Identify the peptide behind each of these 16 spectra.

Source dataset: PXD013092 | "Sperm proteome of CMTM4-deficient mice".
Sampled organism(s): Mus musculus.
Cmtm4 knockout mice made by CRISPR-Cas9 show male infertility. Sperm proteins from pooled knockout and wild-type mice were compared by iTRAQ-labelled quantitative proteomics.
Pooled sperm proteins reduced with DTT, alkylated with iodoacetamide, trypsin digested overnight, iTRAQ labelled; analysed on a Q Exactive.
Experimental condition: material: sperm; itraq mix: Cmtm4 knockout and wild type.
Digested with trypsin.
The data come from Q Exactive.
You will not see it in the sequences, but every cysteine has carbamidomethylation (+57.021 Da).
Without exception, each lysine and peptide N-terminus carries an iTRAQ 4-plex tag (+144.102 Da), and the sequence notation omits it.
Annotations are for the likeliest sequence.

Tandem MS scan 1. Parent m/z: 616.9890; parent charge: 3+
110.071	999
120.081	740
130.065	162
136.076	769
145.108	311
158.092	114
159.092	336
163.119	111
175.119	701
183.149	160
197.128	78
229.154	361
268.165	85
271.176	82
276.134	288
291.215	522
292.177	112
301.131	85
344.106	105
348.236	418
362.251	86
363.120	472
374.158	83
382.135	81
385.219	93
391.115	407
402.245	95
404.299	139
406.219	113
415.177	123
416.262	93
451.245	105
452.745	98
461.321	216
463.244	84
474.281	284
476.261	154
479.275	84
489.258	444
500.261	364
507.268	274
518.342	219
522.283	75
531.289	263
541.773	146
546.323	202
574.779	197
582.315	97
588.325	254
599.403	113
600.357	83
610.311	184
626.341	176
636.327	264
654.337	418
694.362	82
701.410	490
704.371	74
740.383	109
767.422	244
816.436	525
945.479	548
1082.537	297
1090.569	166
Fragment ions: y1 +R at 175.119 | y3 +NI at 402.245 | y4 +W at 588.325 | y5 +I at 701.410 | y6 +D at 816.436 | y7 +E at 945.479 | y8 +H at 1082.537 | y8 2+ at 541.773 | b1 +F at 292.177 | b2 +N at 406.219 | b3 +T at 507.268 | b4 +F at 654.337 | b5 +I at 767.422 | b6 2+ +H at 452.745 | b8 2+ +ED at 574.779 | y1-NH3 at 158.092 | y2-NH3 at 271.176 | y3-NH3 at 385.219 | b3-H2O at 489.258 | b4-H2O at 636.327 | a3 at 479.275 | a4 at 626.341 | int. WN at 301.131 | int. HED at 382.135 | immonium H at 110.071 | immonium F at 120.081 | immonium W at 159.092 | tag ion at 145.108
Match: FNTFIHEDIWNIR
Certainty: 99%
Runners-up: none close
Elemental formula: C84[13C]3H125N22[15N]O22
Explained intensity: 53%
Source protein: Ribonuclease 4 (Rnase4, Q9JJH1)
Residues: 71-83
Species: Mus musculus

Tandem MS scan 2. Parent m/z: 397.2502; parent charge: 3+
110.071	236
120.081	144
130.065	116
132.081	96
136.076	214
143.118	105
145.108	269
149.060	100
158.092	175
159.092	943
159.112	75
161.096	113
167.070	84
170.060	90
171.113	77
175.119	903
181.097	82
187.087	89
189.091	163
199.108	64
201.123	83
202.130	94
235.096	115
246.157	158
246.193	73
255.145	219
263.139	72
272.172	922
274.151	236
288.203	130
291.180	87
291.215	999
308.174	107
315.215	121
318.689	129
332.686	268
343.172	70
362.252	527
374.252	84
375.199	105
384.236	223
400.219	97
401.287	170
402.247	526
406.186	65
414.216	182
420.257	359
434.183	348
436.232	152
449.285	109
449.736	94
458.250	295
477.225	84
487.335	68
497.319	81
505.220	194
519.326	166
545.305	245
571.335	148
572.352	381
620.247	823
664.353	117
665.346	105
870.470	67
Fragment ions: y1 +K at 291.215 | y2 +A at 362.252 | b1 +T at 246.157 | b2 +E at 375.199 | b4 +LG at 545.305 | tag ion at 145.108
Match: TELGLGIAK
Certainty: 90%
Runners-up: none close
Elemental formula: C48[13C]6H96N12[15N]2O15
Explained intensity: 17%
Source protein: Sphingomyelin phosphodiesterase 2 (Smpd2, O70572)
Residues: 311-319
Species: Mus musculus

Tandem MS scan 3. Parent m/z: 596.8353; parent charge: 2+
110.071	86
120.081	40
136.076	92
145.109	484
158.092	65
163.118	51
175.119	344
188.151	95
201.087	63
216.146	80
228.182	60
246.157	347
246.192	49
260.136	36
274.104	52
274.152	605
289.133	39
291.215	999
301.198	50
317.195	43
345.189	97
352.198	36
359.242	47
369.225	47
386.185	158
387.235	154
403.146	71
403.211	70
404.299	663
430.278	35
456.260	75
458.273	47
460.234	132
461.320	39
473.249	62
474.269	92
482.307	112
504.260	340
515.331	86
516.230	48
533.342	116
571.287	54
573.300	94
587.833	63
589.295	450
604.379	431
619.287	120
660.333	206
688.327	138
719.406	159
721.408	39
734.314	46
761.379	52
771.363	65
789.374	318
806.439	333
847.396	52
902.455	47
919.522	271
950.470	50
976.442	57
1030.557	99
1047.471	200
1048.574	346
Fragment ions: y1 +K at 291.215 | y2 +I at 404.299 | y3 +E at 533.342 | y4 +A at 604.379 | y5 +D at 719.406 | y6 +S at 806.439 | y7 +L at 919.522 | b1 +E at 274.152 | b2 +L at 387.235 | b3 +S at 474.269 | b4 +D at 589.295 | b5 +A at 660.333 | b6 +E at 789.374 | b7 +I at 902.455 | y3-H2O at 515.331 | b2-H2O at 369.225 | b3-H2O at 456.260 | b4-H2O at 571.287 | b6-H2O at 771.363 | a1 at 246.157 | a2 at 359.242 | a6 at 761.379 | precursor-H2O 2+ at 587.833 | int. AE at 201.087 | int. SDA at 274.104 | int. SDAE at 403.146 | tag ion at 145.109
Match: ELSDAEIK
Certainty: 99%
Runners-up: none close
Elemental formula: C46[13C]6H89N11[15N]2O18
Explained intensity: 64%
Source protein: Fibrous sheath-interacting protein 2 (Fsip2, A2ARZ3)
Residues: 5930-5937
Species: Mus musculus

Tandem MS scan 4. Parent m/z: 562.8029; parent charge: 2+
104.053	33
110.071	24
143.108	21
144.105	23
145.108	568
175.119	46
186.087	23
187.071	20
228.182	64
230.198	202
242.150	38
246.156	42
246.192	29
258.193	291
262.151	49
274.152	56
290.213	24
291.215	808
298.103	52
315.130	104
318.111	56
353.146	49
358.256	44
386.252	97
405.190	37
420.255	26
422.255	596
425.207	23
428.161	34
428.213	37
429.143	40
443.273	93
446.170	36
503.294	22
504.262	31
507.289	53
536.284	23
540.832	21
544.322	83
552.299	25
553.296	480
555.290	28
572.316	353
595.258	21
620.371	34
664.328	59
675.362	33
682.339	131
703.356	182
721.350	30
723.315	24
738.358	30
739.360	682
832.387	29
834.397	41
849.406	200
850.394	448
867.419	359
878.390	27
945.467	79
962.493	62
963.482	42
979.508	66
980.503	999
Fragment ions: y1 +K at 291.215 | y2 +M at 422.255 | y3 +M at 553.296 | y4 +E at 682.339 | y5 +G at 739.360 | y6 +Q at 867.419 | b1 +L at 258.193 | b2 +Q at 386.252 | b3 +G at 443.273 | b4 +E at 572.316 | b5 +M at 703.356 | b6 +M at 834.397 | y4-H2O at 664.328 | y5-H2O at 721.350 | y6-H2O at 849.406 | y6-NH3 at 850.394 | y6-H2O 2+ at 425.207 | b4-NH3 at 555.290 | a1 at 230.198 | a2 at 358.256 | a4 at 544.322 | a5 at 675.362 | int. QG at 186.087 | int. GE at 187.071 | int. QGE at 315.130 | int. GEM at 318.111 | int. QGEM at 446.170 | immonium M at 104.053 | tag ion at 145.108
Match: LQGEMMK
Certainty: 99%
Runners-up: none close
Elemental formula: C42[13C]6H85N11[15N]2O13S2
Explained intensity: 73%
Source protein: Vesicle-associated membrane protein-associated protein A (Vapa, Q9WV55)
Residues: 182-188
Species: Mus musculus

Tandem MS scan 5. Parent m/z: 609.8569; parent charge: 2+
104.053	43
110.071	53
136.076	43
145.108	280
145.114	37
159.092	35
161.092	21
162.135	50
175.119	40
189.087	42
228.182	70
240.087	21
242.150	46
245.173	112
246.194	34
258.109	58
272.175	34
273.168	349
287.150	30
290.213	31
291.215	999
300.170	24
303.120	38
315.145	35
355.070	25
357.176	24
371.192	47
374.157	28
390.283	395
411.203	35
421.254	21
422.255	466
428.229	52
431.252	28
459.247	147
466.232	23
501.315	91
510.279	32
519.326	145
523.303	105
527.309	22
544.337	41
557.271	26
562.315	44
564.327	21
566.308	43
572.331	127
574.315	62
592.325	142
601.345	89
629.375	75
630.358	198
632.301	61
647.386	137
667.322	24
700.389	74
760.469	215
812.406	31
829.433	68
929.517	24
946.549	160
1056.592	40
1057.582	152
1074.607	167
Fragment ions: y1 +K at 291.215 | y2 +V at 390.283 | y3 +E at 519.326 | y4 +Q at 647.386 | y5 +L at 760.469 | y6 +W at 946.549 | b1 +Q at 273.168 | b2 +W at 459.247 | b3 +L at 572.331 | b4 +Q at 700.389 | b5 +E at 829.433 | y3-H2O at 501.315 | y4-H2O at 629.375 | y4-NH3 at 630.358 | y6-NH3 at 929.517 | b5-NH3 at 812.406 | a1 at 245.173 | a2 at 431.252 | a3 at 544.337 | precursor-NH3 2+ at 601.345 | int. LQ at 242.150 | int. QE at 258.109 | int. WL-CO at 272.175 | int. WL at 300.170 | int. QEV at 357.176 | int. LQE at 371.192 | int. WLQ at 428.229 | int. WLQE at 557.271 | immonium W at 159.092 | tag ion at 145.108
Match: QWLQEVK
Certainty: 99%
Runners-up: none close
Elemental formula: C51[13C]6H91N13[15N]2O14
Explained intensity: 66%
Source protein: Aspartate aminotransferase, mitochondrial (Got2, P05202)
Residues: 339-345
Species: Mus musculus

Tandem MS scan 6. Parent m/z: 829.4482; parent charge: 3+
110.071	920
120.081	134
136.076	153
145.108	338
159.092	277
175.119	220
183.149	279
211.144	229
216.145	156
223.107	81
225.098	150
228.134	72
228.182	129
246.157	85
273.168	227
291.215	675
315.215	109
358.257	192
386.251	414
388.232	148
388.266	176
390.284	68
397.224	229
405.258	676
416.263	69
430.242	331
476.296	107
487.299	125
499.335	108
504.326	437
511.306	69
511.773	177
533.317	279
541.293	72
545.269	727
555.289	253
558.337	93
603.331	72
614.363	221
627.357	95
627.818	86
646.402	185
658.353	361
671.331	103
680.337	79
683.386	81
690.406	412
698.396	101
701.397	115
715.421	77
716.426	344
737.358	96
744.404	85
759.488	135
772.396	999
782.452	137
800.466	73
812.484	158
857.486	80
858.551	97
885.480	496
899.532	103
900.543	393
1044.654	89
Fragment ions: y1 +K at 291.215 | y2 +N at 405.258 | y3 +V at 504.326 | y4 +W at 690.406 | y6 +PI at 900.543 | b1 +A at 216.145 | b2 +V at 315.215 | b3 +D at 430.242 | b4 +D at 545.269 | b5 +L at 658.353 | b6 +N at 772.396 | b7 +L at 885.480 | b8 2+ +H at 511.773 | b9 2+ +S at 555.289 | b11 2+ +YS at 680.337 | b12 2+ +N at 737.358 | y2-NH3 at 388.232 | y3-NH3 at 487.299 | b10-H2O 2+ at 627.818 | b11-H2O 2+ at 671.331 | a6 at 744.404 | a7 at 857.486 | int. LP-CO at 183.149 | int. LP at 211.144 | int. HS at 225.098 | int. LN at 228.134 | int. PIW at 397.224 | immonium H at 110.071 | immonium Y at 136.076 | immonium W at 159.092 | tag ion at 145.108
Match: AVDDLNLHSYSNLPIWVNK
Certainty: 99%
Runners-up: none close
Elemental formula: C108[13C]6H176N28[15N]2O32
Explained intensity: 68%
Source protein: Cytoplasmic dynein 1 heavy chain 1 (Dync1h1, Q9JHU4)
Residues: 882-900
Species: Mus musculus

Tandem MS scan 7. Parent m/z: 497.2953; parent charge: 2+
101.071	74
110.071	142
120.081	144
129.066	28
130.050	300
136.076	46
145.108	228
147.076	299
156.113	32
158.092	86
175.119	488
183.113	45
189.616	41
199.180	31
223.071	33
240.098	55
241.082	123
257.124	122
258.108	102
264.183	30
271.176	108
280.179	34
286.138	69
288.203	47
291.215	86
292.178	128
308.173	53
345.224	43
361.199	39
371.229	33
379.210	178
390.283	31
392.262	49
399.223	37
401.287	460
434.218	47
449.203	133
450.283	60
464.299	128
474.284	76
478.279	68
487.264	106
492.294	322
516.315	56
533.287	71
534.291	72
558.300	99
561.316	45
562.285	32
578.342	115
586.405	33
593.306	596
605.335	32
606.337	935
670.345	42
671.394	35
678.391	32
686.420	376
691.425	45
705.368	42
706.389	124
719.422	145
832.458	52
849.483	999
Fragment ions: y1 +R at 175.119 | y2 +L at 288.203 | y3 +I at 401.287 | y4 +D at 516.315 | y6 +GL at 686.420 | b1 +Y at 308.173 | b3 +GL at 478.279 | b4 +D at 593.306 | b5 +I at 706.389 | y1-NH3 at 158.092 | y2-NH3 at 271.176 | a1 at 280.179 | a3 at 450.283 | a5 at 678.391 | int. GLD at 286.138 | int. GLDI at 399.223 | immonium Y at 136.076 | tag ion at 145.108
Match: YGLDILR
Certainty: 99%
Runners-up: none close
Elemental formula: C43[13C]3H76N11[15N]O12
Explained intensity: 34%
Source protein: Thioredoxin domain-containing protein 3 (Nme8, Q715T0)
Residues: 553-559
Species: Mus musculus

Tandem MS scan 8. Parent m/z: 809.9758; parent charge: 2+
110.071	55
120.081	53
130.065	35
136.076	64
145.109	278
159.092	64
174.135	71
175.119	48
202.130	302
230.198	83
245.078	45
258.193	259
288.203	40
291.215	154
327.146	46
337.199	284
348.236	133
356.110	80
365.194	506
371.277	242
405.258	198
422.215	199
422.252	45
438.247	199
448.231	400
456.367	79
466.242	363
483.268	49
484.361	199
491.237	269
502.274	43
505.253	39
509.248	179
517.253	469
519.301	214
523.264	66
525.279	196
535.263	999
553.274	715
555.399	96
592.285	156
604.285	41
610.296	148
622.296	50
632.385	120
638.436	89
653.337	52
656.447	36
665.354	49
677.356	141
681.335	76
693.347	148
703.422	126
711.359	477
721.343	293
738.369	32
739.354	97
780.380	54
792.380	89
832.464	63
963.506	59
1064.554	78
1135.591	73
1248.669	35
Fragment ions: y1 +K at 291.215 | y2 +G at 348.236 | y3 +G at 405.258 | y4 +N at 519.301 | y5 +L at 632.385 | y6 +A at 703.422 | y7 +E at 832.464 | y8 +M at 963.506 | y9 +T at 1064.554 | y10 +A at 1135.591 | y11 +L at 1248.669 | b1 +L at 258.193 | b2 +L at 371.277 | b3 +L at 484.361 | b4 +A at 555.399 | b5 +T at 656.447 | y4-NH3 at 502.274 | b5-H2O at 638.436 | a1 at 230.198 | a3 at 456.367 | tag ion at 145.109
Match: LLLATMEALNGGK
Certainty: 99%
Runners-up: none close
Elemental formula: C66[13C]6H127N17[15N]2O20S
Explained intensity: 25%
Source protein: Aldehyde dehydrogenase 1A1 (Aldh1a1, P24549)
Residues: 101-113
Species: Mus musculus

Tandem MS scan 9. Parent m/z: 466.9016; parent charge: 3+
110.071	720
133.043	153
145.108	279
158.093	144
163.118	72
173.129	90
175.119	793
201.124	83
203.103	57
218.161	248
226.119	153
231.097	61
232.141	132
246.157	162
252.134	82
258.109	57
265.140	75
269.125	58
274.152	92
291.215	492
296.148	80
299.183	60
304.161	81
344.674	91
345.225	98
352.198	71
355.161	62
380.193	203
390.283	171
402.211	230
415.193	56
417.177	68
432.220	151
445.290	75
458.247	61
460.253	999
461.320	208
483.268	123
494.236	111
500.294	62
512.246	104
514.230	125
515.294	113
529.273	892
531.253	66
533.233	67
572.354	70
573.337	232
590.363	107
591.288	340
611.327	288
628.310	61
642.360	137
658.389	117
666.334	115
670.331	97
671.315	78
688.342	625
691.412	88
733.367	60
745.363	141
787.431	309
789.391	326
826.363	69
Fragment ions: y1 +R at 175.119 | y2 +E at 304.161 | y3 +Q at 432.220 | y4 +P at 529.273 | y4 2+ at 265.140 | y5 +H at 666.334 | y6 +C at 826.363 | b1 +S at 232.141 | b2 +L at 345.225 | b3 +D at 460.253 | b4 +I at 573.337 | b5 +C at 733.367 | y1-NH3 at 158.093 | y3-NH3 at 415.193 | y4-NH3 at 512.246 | int. PQ at 226.119 | int. QE at 258.109 | int. PQE at 355.161 | immonium H at 110.071 | immonium C(cam) at 133.043 | tag ion at 145.108
Match: SLDICHPQER
Certainty: 99%
Runners-up: none close
Elemental formula: C55[13C]3H95N18[15N]O19S
Explained intensity: 46%

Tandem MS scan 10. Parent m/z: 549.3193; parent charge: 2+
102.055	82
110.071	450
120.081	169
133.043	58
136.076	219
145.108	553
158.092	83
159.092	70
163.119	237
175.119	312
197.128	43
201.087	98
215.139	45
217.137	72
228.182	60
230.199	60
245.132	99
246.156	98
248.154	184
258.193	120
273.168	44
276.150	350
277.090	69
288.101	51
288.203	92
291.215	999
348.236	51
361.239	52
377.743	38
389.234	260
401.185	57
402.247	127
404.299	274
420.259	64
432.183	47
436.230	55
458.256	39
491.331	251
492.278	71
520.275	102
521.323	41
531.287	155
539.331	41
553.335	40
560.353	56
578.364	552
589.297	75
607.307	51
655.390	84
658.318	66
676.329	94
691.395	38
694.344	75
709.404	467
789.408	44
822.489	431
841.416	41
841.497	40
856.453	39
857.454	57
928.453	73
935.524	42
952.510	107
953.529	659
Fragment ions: y1 +K at 291.215 | y2 +I at 404.299 | y3 +S at 491.331 | y4 +S at 578.364 | y5 +M at 709.404 | y6 +L at 822.489 | b1 +M at 276.150 | b2 +L at 389.234 | b3 +M at 520.275 | b4 +S at 607.307 | b5 +S at 694.344 | y4-H2O at 560.353 | y5-H2O at 691.395 | b4-H2O at 589.297 | b5-H2O at 676.329 | b6-H2O at 789.408 | a1 at 248.154 | a2 at 361.239 | a3 at 492.278 | int. LM-CO at 217.137 | int. LM at 245.132 | tag ion at 145.108
Match: MLMSSIK
Certainty: 99%
Runners-up: none close
Elemental formula: C42[13C]6H88N10[15N]2O12S2
Explained intensity: 54%
Source protein: Inositol monophosphatase 1 (Impa1, O55023)
Residues: 53-59
Species: Mus musculus

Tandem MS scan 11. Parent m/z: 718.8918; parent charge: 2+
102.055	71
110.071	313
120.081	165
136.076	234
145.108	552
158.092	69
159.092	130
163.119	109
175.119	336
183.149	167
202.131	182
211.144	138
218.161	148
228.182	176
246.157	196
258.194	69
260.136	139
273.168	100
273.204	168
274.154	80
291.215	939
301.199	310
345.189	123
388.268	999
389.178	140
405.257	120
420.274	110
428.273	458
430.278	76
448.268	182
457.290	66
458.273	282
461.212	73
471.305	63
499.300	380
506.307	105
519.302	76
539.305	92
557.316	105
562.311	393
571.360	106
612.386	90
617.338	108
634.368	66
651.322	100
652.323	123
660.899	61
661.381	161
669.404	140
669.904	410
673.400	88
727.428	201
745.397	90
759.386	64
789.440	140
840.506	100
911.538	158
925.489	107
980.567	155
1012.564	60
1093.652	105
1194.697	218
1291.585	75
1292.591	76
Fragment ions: y1 +K at 291.215 | y2 +P at 388.268 | b1 +G at 202.131 | b2 +V at 301.199 | b3 +F at 448.268 | b4 +N at 562.311 | b5 +V at 661.381 | b6 +Q at 789.440 | y3-H2O at 499.300 | y5-NH3 at 759.386 | a2 at 273.204 | a3 at 420.274 | immonium E at 102.055 | immonium F at 120.081 | tag ion at 145.108
Match: GVFNVQMEPK
Certainty: 99%
Runners-up: none close
Elemental formula: C59[13C]6H105N15[15N]2O17S
Explained intensity: 41%
Source protein: Eukaryotic translation initiation factor 2 subunit 1 (Eif2s1, Q6ZWX6)
Residues: 267-276
Species: Mus musculus

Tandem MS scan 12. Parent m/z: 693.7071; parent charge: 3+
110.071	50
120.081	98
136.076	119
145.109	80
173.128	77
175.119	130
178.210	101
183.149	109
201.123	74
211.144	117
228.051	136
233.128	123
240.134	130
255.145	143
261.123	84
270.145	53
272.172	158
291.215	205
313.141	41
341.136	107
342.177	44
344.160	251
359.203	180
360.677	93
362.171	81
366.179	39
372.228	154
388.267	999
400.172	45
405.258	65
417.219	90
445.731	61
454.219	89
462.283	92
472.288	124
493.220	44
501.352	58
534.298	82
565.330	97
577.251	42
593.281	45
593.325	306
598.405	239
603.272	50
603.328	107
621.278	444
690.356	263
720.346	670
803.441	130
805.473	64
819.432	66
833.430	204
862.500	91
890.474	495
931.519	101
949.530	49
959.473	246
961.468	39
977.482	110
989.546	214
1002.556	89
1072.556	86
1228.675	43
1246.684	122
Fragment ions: y1 +R at 175.119 | y2 +P at 272.172 | y3 +S at 359.203 | y4 +L at 472.288 | y5 +M at 603.328 | y6 +S at 690.356 | y7 +L at 803.441 | y8 +S at 890.474 | y9 +V at 989.546 | y12 +GSL at 1246.684 | b3 +SCT at 493.220 | b4 +Q at 621.278 | b5 +V at 720.346 | b6 +I at 833.430 | b8 +GS at 977.482 | y2-NH3 at 255.145 | y3-NH3 at 342.177 | y12-H2O at 1228.675 | b4-H2O at 603.272 | b8-H2O at 959.473 | b9-H2O at 1072.556 | a4 at 593.281 | int. SL-CO at 173.128 | int. SL at 201.123 | tag ion at 145.109
Match: SCTQVIGSLVSLSMLSPR
Certainty: 99%
Runners-up: none close
Elemental formula: C85[13C]3H155N24[15N]O28S2
Explained intensity: 47%
Source protein: Mitochondrial potassium channel ATP-binding subunit (Abcb8, Q9CXJ4)
Residues: 258-275
Species: Mus musculus

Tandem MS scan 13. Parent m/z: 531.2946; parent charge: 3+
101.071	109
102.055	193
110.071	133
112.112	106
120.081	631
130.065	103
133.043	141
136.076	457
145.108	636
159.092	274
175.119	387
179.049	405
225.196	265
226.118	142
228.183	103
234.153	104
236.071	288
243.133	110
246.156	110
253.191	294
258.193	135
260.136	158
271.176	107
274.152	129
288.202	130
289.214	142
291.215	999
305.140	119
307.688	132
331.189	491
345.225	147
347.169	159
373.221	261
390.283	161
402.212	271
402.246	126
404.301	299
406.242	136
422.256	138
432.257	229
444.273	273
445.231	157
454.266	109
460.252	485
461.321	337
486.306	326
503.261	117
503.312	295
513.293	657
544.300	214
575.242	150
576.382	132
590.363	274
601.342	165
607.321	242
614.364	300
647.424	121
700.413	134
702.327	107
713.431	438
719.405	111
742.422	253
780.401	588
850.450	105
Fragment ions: y1 +K at 291.215 | y2 +L at 404.301 | y3 +G at 461.321 | y4 +E at 590.363 | y5 +E at 719.405 | y6 +M at 850.450 | b1 +D at 260.136 | b2 +L at 373.221 | b3 +L at 486.306 | b4 +Q at 614.364 | b5 +Q at 742.422 | a2 at 345.225 | immonium Q at 101.071 | immonium E at 102.055 | tag ion at 145.108
Match: DLLQQMEEGLK
Certainty: 90%
Runners-up: none close
Elemental formula: C63[13C]6H118N16[15N]2O22S
Explained intensity: 29%
Source protein: LanC-like protein 2 (Lancl2, Q9JJK2)
Residues: 83-93
Species: Mus musculus

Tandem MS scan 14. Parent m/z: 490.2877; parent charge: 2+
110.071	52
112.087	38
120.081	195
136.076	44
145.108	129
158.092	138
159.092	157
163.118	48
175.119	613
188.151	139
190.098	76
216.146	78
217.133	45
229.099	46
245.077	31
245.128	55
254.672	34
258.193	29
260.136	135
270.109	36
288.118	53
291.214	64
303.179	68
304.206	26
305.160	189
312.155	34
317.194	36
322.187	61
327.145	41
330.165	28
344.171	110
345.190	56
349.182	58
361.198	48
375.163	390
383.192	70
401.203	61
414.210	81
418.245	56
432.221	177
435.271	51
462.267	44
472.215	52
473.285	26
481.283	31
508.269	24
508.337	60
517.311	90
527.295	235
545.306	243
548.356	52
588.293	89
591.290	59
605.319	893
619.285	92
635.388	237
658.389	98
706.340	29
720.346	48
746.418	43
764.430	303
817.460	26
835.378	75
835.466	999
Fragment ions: y1 +R at 175.119 | y2 +F at 322.187 | y3 +I at 435.271 | y4 +L at 548.356 | y5 +S at 635.388 | y6 +E at 764.430 | b1 +A at 216.146 | b2 +E at 345.190 | b3 +S at 432.221 | b4 +L at 545.306 | b5 +I at 658.389 | y1-NH3 at 158.092 | y2-NH3 at 305.160 | y3-NH3 at 418.245 | y6-H2O at 746.418 | b3-H2O at 414.210 | b4-H2O at 527.295 | a1 at 188.151 | a2 at 317.194 | a4 at 517.311 | precursor-H2O 2+ at 481.283 | int. ESL-H2O at 312.155 | int. ESL at 330.165 | immonium R-NH3 at 112.087 | immonium F at 120.081 | tag ion at 145.108
Match: AESLIFR
Certainty: 99%
Runners-up: none close
Elemental formula: C42[13C]3H74N11[15N]O12
Explained intensity: 44%
Source protein: S-methyl-5'-thioadenosine phosphorylase (Mtap, Q9CQ65)
Residues: 181-187
Species: Mus musculus

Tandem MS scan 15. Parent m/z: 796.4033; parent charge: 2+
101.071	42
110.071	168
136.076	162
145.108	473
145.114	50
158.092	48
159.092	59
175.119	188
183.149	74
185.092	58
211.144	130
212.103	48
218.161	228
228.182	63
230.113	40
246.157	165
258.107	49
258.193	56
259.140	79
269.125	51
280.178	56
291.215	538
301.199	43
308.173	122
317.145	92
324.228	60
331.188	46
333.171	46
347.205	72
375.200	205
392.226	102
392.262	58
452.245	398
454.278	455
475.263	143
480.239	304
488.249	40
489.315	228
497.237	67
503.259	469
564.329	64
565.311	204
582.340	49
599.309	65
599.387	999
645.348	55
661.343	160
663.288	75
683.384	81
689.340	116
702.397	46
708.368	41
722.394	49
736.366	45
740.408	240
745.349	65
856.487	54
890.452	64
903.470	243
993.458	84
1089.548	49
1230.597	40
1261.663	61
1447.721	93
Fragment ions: y1 +K at 291.215 | y2 +Y at 454.278 | y3 +Q at 582.340 | y4 +T at 683.384 | y5 +G at 740.408 | y6 +Y at 903.470 | y7 +W at 1089.548 | b1 +T at 246.157 | b2 +E at 375.200 | b3 +Q at 503.259 | b4 +W at 689.340 | y3-H2O at 564.329 | y3-NH3 at 565.311 | y5-H2O at 722.394 | a1 at 218.161 | a2 at 347.205 | a3 at 475.263 | a4 at 661.343 | int. TQ-H2O at 212.103 | int. TQ at 230.113 | int. EQ at 258.107 | immonium Q at 101.071 | immonium Y at 136.076 | immonium W at 159.092 | tag ion at 145.108
Match: TEQWYGTQYK
Certainty: 99%
Runners-up: none close
Elemental formula: C68[13C]6H106N16[15N]2O21
Explained intensity: 50%
Source protein: Insulin-degrading enzyme (Ide, Q9JHR7)
Residues: 492-501
Species: Mus musculus

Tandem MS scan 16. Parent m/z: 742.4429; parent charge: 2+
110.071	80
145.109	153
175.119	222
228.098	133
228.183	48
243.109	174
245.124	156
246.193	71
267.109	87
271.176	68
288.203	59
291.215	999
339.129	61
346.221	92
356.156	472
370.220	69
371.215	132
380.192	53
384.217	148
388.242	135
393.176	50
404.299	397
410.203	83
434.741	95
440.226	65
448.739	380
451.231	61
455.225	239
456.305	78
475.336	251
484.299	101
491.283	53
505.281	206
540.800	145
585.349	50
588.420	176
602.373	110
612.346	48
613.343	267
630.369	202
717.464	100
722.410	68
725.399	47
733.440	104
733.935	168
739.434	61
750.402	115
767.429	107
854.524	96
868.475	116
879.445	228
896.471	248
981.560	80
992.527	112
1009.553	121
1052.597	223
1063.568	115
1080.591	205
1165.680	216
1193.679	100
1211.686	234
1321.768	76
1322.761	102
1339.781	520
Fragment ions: y1 +K at 291.215 | y2 +I at 404.299 | y3 +A at 475.336 | y4 +L at 588.420 | y5 +E at 717.464 | y6 +H at 854.524 | b2 +SR at 388.242 | b4 +LE at 630.369 | b5 +H at 767.429 | b5 2+ at 384.217 | b6 +E at 896.471 | b6 2+ at 448.739 | b7 +L at 1009.553 | b7 2+ at 505.281 | b8 +A at 1080.591 | b8 2+ at 540.800 | b9 +I at 1193.679 | b2-NH3 at 371.215 | b3-NH3 at 484.299 | b4-NH3 at 613.343 | b5-NH3 at 750.402 | b6-NH3 at 879.445 | b6-NH3 2+ at 440.226 | b7-NH3 at 992.527 | b8-NH3 at 1063.568 | a4 at 602.373 | a5 at 739.434 | a6 at 868.475 | a7 at 981.560 | a8 at 1052.597 | a9 at 1165.680 | precursor-H2O 2+ at 733.440 | precursor-NH3 2+ at 733.935 | int. EH at 267.109 | int. LEH at 380.192 | int. HELA at 451.231 | immonium H at 110.071 | tag ion at 145.109
Match: SRLEHELAIK
Certainty: 99%
Runners-up: none close
Elemental formula: C60[13C]6H114N18[15N]2O18
Explained intensity: 66%
Source protein: Tektin-5 (Tekt5, G5E8A8)
Residues: 449-458
Species: Mus musculus